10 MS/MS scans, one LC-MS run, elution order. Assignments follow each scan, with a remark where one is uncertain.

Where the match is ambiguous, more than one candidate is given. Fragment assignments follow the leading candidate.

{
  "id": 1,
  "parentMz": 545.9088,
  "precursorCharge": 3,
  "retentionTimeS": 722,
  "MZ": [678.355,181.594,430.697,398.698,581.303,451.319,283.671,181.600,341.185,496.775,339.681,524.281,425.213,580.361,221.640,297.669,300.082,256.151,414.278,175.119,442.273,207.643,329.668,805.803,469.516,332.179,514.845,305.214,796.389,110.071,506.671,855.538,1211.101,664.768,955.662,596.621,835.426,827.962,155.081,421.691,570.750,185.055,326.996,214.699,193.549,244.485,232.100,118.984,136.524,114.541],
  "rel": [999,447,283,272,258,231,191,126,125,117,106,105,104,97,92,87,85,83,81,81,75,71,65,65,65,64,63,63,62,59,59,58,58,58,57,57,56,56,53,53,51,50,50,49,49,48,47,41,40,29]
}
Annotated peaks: 175.119: y1 | 425.213: y3 | 524.281: y4 | 581.303: y5 | 678.355: y6 | 339.681: y6++ | 442.273: b1 | 221.640: b1++ | 256.151: b2-H3PO4++ | 329.668: b3-H3PO4++ | 430.697: b5-H3PO4++ | 414.278: a1 | 155.081: internal PG | 110.071: imm. H | 305.214: tag ion
Top hit: [TMTpro]-HS[Phospho]M[Oxidation]SDPGVSYR
P(correct): 95%
Bond coverage: 6 of 10

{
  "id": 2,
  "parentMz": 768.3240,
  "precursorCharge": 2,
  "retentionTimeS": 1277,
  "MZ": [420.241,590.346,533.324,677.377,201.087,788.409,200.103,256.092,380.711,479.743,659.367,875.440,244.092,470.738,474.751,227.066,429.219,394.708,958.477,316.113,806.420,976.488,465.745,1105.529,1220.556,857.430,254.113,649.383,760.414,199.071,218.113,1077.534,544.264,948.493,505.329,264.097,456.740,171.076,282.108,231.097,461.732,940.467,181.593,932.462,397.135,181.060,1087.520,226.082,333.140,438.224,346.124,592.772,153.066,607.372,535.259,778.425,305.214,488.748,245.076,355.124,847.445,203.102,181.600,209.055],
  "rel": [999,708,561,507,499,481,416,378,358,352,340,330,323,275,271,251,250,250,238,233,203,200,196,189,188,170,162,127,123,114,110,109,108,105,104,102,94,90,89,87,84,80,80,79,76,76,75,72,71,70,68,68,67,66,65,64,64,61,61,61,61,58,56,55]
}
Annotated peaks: 218.113: y2 | 333.140: y3 | 420.241: b1 | 533.324: b2 | 590.346: b3 | 677.377: b4 | 806.420: b5 | 200.103: y2-H2O | 201.087: y2-NH3 | 316.113: y3-NH3 | 659.367: b4-H2O | 788.409: b5-H2O | 875.440: b6-H3PO4 | 976.488: b7-H3PO4 | 1105.529: b8-H3PO4 | 1220.556: b9-H3PO4 | 505.329: a2 | 649.383: a4 | 778.425: a5 | 203.102: internal TE-CO | 227.066: internal ED-H2O | 231.097: internal TE | 244.092: internal DQ | 245.076: internal ED | 346.124: internal TED | 305.214: tag ion
Top hit: [TMTpro]-DIGSES[Phospho]TEDQA
P(correct): 95%
Bond coverage: 7 of 10

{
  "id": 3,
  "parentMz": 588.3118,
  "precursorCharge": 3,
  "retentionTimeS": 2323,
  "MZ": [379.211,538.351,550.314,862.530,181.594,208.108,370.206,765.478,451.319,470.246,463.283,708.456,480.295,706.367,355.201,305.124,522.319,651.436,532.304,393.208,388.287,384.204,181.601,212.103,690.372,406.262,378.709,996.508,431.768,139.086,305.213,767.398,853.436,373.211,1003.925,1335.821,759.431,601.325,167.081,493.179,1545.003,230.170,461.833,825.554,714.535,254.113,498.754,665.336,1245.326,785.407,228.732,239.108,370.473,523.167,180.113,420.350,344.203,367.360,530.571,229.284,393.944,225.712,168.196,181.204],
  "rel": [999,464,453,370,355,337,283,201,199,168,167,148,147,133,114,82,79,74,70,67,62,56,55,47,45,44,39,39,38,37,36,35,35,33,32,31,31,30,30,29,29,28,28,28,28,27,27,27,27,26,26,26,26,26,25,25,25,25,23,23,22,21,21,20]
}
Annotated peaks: 451.319: y1 | 538.351: y2 | 651.436: y3 | 708.456: y4 | 765.478: y5 | 862.530: y6 | 431.768: y6++ | 480.295: y7++ | 406.262: b1 | 463.283: b2 | 550.314: b3 | 532.304: b3-H2O | 706.367: b5-H3PO4 | 522.319: a3 | 212.103: internal PGG | 305.213: tag ion
Top hit: [TMTpro]-TGSSS[Phospho]PPGGLSK[TMTpro]
P(correct): 90%
Could also be: [TMTpro]-TGSS[Phospho]SPPGGLSK[TMTpro] - 5%
These differ only in where the modification sits.
Bond coverage: 10 of 11

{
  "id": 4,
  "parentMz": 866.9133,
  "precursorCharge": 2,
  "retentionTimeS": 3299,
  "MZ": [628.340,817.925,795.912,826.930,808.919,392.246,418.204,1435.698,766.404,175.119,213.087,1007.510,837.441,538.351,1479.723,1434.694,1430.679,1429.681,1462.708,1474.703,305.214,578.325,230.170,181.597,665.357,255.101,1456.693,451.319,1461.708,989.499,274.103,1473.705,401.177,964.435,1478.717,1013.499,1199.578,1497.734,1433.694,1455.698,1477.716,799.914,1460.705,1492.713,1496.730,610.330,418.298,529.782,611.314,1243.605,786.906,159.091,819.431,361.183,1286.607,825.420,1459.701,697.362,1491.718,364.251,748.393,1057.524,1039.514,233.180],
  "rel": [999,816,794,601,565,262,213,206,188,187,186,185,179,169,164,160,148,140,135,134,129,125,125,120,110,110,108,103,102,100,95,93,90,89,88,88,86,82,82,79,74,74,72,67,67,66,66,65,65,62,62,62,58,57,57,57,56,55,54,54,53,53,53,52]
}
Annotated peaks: 175.119: y1 | 361.183: y3 | 418.204: y4 | 628.340: y6 | 392.246: b1 | 578.325: b2 | 665.357: b3 | 766.404: b4 | 837.441: b5 | 401.177: y4-NH3 | 610.330: y6-H2O | 611.314: y6-NH3 | 697.362: y7-H3PO4 | 1057.524: y11-H3PO4 | 1243.605: y12-H3PO4 | 748.393: b4-H2O | 819.431: b5-H2O | 1007.510: b7-H3PO4 | 364.251: a1 | 817.925: precursor-H3PO4++ | 159.091: imm. W | 305.214: tag ion
Top hit: [TMTpro]-SWSTATS[Phospho]PLGGER
P(correct): 98%
Bond coverage: 9 of 12

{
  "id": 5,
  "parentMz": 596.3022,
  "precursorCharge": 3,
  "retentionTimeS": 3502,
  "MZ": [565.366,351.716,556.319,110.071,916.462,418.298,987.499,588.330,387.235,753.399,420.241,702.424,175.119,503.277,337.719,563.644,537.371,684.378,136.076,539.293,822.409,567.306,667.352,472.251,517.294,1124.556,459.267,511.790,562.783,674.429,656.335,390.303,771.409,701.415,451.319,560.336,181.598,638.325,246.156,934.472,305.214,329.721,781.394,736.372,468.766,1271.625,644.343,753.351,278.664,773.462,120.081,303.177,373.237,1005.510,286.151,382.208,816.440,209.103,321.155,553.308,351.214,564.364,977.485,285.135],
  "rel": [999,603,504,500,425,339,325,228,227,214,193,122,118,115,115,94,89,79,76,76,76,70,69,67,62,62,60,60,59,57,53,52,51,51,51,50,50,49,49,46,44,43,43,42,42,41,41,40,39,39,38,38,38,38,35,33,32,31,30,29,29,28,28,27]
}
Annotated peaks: 175.119: y1 | 303.177: y2 | 459.267: y4 | 556.319: y5 | 278.664: y5++ | 684.378: y6 | 418.298: b1 | 565.366: b2 | 702.424: b3 | 351.716: b3++ | 773.462: b4 | 387.235: b4++ | 468.766: b5++ | 286.151: y2-NH3 | 539.293: y5-NH3 | 667.352: y6-NH3 | 753.399: y7-H3PO4 | 916.462: y8-H3PO4 | 987.499: y9-H3PO4 | 1124.556: y10-H3PO4 | 562.783: y10-H3PO4++ | 1271.625: y11-H3PO4 | 503.277: b6-H3PO4++ | 567.306: b7-H3PO4++ | 644.343: b9-H3PO4++ | 390.303: a1 | 537.371: a2 | 674.429: a3 | 563.644: precursor-H3PO4+++ | 209.103: internal HA | 285.135: internal FH | 382.208: internal QPGV | 110.071: imm. H | 120.081: imm. F | 136.076: imm. Y | 305.214: tag ion
Top hit: [TMTpro]-LFHAYS[Phospho]QPGVQR
P(correct): 99%
Bond coverage: 10 of 11

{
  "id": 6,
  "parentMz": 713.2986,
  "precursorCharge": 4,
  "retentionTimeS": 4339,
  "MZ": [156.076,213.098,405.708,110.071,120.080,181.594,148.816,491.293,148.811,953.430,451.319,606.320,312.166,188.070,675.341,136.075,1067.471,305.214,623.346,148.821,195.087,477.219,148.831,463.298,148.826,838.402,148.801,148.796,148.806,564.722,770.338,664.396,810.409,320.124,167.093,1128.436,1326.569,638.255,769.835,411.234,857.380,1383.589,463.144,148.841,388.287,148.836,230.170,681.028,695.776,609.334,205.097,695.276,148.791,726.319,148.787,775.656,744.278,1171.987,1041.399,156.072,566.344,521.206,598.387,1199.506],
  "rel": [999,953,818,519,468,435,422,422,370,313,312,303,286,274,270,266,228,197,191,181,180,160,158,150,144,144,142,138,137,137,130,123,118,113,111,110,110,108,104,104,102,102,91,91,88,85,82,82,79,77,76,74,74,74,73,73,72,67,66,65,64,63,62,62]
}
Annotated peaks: 156.076: y1 | 213.098: y2 | 312.166: y3 | 411.234: y4 | 857.380: y8 | 726.319: y13++ | 769.835: y14++ | 491.293: b1 | 606.320: b2 | 195.087: y2-H2O | 675.341: b3-H3PO4 | 838.402: b4-H3PO4 | 953.430: b5-H3PO4 | 1067.471: b6-H3PO4 | 463.298: a1 | 110.071: imm. H | 120.080: imm. F | 136.075: imm. Y | 305.214: tag ion | 770.338: y14++ iso1
Top hit: [TMTpro]-WDS[Phospho]YDNFSGHREDGMEEVVGH
P(correct): 99%
Bond coverage: 9 of 20

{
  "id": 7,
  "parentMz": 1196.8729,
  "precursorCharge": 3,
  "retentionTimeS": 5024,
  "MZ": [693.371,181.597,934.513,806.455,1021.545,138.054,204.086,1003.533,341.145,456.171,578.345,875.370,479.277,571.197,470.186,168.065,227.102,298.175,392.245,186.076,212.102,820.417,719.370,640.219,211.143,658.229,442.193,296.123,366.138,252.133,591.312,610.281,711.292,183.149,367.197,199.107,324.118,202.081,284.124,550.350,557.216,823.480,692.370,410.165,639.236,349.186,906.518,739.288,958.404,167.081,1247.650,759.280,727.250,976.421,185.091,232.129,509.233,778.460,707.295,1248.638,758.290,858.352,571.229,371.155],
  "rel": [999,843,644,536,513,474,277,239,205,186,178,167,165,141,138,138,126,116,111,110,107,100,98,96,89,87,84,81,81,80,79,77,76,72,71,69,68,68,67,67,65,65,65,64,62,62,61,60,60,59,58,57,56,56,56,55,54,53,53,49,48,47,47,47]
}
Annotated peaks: 232.129: y2 | 875.370: y8 | 976.421: y9 | 392.245: b1 | 479.277: b2 | 578.345: b3 | 693.371: b4 | 806.455: b5 | 934.513: b6 | 1021.545: b7 | 1247.650: b9 | 858.352: y8-NH3 | 958.404: y9-H2O | 1003.533: b7-H2O | 550.350: a3 | 778.460: a5 | 906.518: a6 | 167.081: internal SP-H2O | 183.149: internal PL-CO | 185.091: internal SP | 199.107: internal TP | 202.081: internal SN | 211.143: internal PL | 212.102: internal PN | 227.102: internal PE | 284.124: internal PEG | 298.175: internal PLS | 341.145: internal PNE | 371.155: internal SPEG | 442.193: internal QSPE | 456.171: internal PEGGD | 470.186: internal PNEE | 557.216: internal PNEES | 571.197: internal PEGGDN[Deamidated]
Top hit: [TMTpro]-SSVDIQSPEGGDN[Deamidated]S[Phospho]VPLSSIEQTPNEESSNV picked at isotope +1
P(correct): 65%
Could also be: [TMTpro]-SSVDIQSPEGGDNS[Phospho]VPLSSIEQ[Deamidated]TPNEESSNV picked at isotope +1 - 15%

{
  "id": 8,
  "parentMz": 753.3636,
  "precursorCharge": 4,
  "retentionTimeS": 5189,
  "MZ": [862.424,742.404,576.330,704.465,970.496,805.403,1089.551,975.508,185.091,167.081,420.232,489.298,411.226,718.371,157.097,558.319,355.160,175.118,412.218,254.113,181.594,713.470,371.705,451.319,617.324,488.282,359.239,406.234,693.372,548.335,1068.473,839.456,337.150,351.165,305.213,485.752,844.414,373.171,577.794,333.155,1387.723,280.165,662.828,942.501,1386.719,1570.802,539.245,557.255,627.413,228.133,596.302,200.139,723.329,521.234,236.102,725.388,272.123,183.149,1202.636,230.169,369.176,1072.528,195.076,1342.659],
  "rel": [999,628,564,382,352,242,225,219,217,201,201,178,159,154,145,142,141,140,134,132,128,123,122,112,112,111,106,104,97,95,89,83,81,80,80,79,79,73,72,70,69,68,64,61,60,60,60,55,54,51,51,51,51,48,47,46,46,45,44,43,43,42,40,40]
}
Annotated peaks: 175.118: y1 | 359.239: y3 | 488.282: y4 | 617.324: y5 | 718.371: y6 | 805.403: y7 | 862.424: y8 | 975.508: y9 | 1089.551: y10 | 1202.636: y11 | 1386.719: y13 | 1570.802: y15 | 489.298: b2 | 576.330: b3 | 1068.473: b7 | 844.414: y8-H2O | 1072.528: y10-NH3 | 558.319: b3-H2O | 742.404: b5-H3PO4 | 839.456: b6-H3PO4 | 970.496: b7-H3PO4 | 1342.659: b11-H3PO4 | 548.335: a3 | 157.097: internal SP-CO | 167.081: internal SP-H2O | 185.091: internal SP | 200.139: internal LN-CO | 228.133: internal LN | 254.113: internal SSP-H2O | 272.123: internal SSP | 369.176: internal PSPS | 373.171: internal PSST | 412.218: internal PSLN | 557.255: internal PSSTPS | 596.302: internal PSPSLN | 305.213: tag ion | 1387.723: y13 iso1
Top hit: [TMTpro]-PSSPS[Phospho]PMPSSTPSPSLNLGSTEEAIR
P(correct): 95%
Bond coverage: 15 of 25

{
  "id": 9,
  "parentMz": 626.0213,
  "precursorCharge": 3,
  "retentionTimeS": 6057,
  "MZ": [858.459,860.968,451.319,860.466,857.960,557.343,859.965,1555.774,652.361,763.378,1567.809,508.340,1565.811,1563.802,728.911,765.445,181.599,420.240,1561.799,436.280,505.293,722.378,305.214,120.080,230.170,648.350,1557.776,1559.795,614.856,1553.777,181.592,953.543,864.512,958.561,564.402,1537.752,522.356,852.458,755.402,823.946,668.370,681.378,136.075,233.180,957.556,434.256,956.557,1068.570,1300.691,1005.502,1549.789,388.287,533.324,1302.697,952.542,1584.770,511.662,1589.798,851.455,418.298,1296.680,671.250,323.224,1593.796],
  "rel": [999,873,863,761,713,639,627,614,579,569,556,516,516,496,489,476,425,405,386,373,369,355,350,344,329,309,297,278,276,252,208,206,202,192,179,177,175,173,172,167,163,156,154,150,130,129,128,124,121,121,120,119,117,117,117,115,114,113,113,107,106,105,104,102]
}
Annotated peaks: no ion series assigned
Top hit: no peptide assigned

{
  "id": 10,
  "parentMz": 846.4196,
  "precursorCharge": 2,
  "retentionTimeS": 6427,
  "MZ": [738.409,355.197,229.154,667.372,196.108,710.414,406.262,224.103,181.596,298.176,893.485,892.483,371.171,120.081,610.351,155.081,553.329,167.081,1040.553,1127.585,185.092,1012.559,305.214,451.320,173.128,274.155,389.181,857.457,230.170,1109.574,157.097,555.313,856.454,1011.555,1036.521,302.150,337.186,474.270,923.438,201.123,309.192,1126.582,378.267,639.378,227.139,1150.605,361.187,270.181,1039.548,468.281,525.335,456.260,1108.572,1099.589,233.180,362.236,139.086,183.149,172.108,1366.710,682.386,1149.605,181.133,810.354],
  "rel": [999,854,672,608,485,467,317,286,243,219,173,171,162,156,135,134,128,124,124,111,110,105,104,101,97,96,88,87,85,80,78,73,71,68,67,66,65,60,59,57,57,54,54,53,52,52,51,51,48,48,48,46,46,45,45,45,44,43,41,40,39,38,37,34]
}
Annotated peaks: 229.154: y2 | 406.262: b1 | 553.329: b2 | 610.351: b3 | 667.372: b4 | 738.409: b5 | 892.483: b7 | 1039.548: b8 | 1126.582: b9 | 298.176: y3-H3PO4 | 355.197: y4-H3PO4 | 468.281: y5-H3PO4 | 555.313: y6-H3PO4 | 856.454: y9-H3PO4 | 1108.572: b9-H2O | 378.267: a1 | 525.335: a2 | 639.378: a4 | 710.414: a5 | 1011.555: a8 | 155.081: internal PG | 173.128: internal SL-CO | 201.123: internal SL | 302.150: internal PGF | 389.181: internal PGFS | 120.081: imm. F | 305.214: tag ion | 893.485: b7 iso1
Top hit: [TMTpro]-TFGGAPGFSLGS[Phospho]PL
P(correct): 99%
Bond coverage: 9 of 13

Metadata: Taxonomy: Mus musculus. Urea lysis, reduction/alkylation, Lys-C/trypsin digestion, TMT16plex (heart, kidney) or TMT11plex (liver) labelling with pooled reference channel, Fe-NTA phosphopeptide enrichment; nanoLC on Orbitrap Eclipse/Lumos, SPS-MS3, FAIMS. The sample: strain: Collaborative Cross strains (mixed in multiplex); material: heart; treatment: fasted 6 hours; extract: Fe-NTA phosphopeptide enrichment; multiplexed samples: male and female mice of 58 Collaborative Cross strains plus pooled reference. Proteins were digested with trypsin. Fragment ions were generated by HCD.